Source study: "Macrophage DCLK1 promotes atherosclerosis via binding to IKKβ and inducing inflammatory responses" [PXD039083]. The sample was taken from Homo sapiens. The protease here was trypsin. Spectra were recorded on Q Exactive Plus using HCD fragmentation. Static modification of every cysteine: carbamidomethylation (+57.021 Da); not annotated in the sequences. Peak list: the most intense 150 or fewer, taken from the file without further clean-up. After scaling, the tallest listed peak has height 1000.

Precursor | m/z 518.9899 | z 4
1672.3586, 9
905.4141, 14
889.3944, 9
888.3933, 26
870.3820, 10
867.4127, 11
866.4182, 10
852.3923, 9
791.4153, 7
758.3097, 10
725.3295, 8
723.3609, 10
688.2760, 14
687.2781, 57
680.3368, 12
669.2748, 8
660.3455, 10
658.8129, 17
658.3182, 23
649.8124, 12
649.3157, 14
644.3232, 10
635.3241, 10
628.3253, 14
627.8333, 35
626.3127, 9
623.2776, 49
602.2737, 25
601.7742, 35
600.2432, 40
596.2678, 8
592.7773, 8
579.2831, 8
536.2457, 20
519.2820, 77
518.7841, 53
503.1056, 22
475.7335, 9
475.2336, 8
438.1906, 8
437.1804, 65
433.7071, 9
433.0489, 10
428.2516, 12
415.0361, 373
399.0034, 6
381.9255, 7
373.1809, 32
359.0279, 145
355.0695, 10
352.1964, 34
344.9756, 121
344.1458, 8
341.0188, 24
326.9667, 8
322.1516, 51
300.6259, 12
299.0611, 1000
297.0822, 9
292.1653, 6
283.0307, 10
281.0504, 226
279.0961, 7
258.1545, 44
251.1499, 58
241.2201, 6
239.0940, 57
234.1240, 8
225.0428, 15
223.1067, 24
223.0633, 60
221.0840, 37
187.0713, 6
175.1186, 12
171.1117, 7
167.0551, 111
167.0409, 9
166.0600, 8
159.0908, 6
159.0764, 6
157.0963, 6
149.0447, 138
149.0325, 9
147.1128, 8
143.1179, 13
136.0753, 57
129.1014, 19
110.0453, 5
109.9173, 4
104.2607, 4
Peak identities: 175.1186 [y1]; 322.1516 [y2]; 437.1804 [y3]; 600.2432 [y4]; 300.6259 [y4++]; 687.2781 [y5]; 344.1458 [y5++]; 758.3097 [y6]; 251.1499 [b2]; 352.1964 [b3]; 725.3295 [b6]; 888.3933 [b7]; 601.7742 [b10++]; 658.3182 [b11++]; 258.1545 [y2-CH4SO]; 373.1809 [y3-CH4SO]; 536.2457 [y4-CH4SO]; 623.2776 [y5-CH4SO]; 669.2748 [y5-H2O]; 870.3820 [b7-H2O]; 592.7773 [b10-H2O++]; 649.3157 [b11-H2O++]; 136.0753 [imm Y]; 602.2737 [b10++ M+1]; 649.8124 [b11-H2O++ M+1]; 688.2760 [y5 M+1]; 889.3944 [b7 M+1]
Possible sequences:
1. IHTPM(+15.99)EYKGELASYDM(+15.99)R | 0.99
Modifications: oxidation on M5 and oxidation on M16
Precursor mass error: -1.8 ppm
Share of listed intensity explained: 20%
Protein: Isocitrate dehydrogenase [NAD] subunit beta, mitochondrial (IDH3B, O43837)
Residues: 115-131
Measured neutral mass: 2071.930 Da